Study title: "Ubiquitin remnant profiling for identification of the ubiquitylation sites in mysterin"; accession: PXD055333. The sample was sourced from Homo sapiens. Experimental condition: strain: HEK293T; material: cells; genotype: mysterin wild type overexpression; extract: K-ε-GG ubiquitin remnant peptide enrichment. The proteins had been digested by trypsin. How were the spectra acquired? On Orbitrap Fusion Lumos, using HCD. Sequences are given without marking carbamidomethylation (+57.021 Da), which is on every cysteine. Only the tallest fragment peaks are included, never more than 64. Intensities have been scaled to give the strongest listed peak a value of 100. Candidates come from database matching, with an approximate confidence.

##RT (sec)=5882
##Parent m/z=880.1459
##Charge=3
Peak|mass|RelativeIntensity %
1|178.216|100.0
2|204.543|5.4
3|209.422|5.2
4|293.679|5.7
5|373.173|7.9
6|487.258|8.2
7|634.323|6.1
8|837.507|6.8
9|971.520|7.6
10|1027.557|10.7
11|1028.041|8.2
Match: GISDLVLK[+114.0429]EYLDNVQLGHILER (confidence 60%)
Ions assigned:
837.507: y7
1027.557: y16^2+
373.173: b4